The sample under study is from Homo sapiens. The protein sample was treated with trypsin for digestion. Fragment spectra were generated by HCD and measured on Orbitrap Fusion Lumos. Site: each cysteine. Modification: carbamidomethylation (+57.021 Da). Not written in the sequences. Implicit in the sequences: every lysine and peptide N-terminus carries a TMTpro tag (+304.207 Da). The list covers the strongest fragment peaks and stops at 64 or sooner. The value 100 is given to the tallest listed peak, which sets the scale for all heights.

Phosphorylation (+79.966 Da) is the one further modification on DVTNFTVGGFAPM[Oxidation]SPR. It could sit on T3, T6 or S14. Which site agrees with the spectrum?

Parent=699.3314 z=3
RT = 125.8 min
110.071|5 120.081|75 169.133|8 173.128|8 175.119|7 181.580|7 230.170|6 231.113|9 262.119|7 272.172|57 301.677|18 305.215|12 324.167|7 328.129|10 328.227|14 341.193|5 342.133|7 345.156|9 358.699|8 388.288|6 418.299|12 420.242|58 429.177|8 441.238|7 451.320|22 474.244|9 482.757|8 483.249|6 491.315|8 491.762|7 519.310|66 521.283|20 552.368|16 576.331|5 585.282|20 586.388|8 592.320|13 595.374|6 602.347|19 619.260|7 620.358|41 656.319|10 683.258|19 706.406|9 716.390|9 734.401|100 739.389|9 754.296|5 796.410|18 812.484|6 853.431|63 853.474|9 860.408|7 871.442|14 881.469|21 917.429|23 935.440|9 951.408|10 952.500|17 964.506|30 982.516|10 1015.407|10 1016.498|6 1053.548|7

Position of the modification: S14. Written out: DVTNFTVGGFAPM[Oxidation]S[Phospho]PR. The fragment evidence, y5 at 683.258, b6 at 982.516 and y9 at 1015.407, agrees with S14 but not with T6. Judged by b3 at 620.358, b4 at 734.401 and b5 at 881.469, the fit is to S14 and not to T3.

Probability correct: 0.99
Fragment matches:
734.401,b4
120.081,immonium F
519.310,b2
420.242,b1
272.172,y2
620.358,b3
964.506,b6-18
917.429,y9-98
881.469,b5
585.282,y5-98
602.347,b3-18
683.258,y5
305.215,whole tag
951.408,y9-64
982.516,b6
656.319,y6-98
1015.407,y9
716.390,b4-18
853.474,a5
706.406,a4
491.315,a2
860.408,y8-98
342.133,y5^2
175.119,y1
262.119,internal-NF
619.260,y5-64
1016.498,y10-98
341.193,y3-98
754.296,y6